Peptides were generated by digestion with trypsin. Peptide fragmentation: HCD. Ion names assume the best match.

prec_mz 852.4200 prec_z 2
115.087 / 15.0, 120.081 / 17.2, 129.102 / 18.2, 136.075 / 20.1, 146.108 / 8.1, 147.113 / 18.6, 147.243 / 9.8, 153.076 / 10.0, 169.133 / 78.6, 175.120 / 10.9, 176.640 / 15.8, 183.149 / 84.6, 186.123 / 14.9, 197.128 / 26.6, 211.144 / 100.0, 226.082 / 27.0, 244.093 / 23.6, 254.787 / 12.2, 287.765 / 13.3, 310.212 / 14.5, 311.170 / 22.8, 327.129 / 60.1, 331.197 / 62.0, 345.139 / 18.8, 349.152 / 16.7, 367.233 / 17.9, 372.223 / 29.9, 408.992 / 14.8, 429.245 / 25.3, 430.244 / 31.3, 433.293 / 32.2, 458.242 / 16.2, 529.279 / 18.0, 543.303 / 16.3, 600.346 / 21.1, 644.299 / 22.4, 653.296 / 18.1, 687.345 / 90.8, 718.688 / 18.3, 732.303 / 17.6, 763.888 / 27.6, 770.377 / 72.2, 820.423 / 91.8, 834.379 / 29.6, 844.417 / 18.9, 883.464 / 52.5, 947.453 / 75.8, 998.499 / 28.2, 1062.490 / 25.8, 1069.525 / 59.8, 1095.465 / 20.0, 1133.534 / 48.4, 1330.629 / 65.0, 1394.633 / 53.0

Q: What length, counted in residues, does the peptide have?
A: Residues: 17.

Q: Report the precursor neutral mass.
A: (m/z − 1.00728) × 2 = 1702.825 Da.

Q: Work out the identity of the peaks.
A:
147.113: y1
372.223: y3
429.245: y4
687.345: y7
834.379: y8
947.453: y9
1062.490: y10
1133.534: y11
1394.633: y14
211.144: b2
310.212: b3
367.233: b4
129.102: y1-H2O
770.377: y8-CH4SO
883.464: y9-CH4SO
1069.525: y11-CH4SO
1330.629: y14-CH4SO
183.149: a2
820.423: parent-CH4SO++
311.170: internal PVGG
458.242: internal PVGGF
529.279: internal PVGGFA
120.081: imm. F

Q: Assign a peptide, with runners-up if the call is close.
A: LPVGGFADLM[+15.9949]GSNGPQK 99%

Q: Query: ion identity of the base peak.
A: Ion b2 is the peak at m/z 211.144: the first 2 residues (LP), charge 1+.

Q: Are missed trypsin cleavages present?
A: Missed cleavages: none.

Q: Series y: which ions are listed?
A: y1, y3, y4, y7, y8, y9, y10, y11 and y14.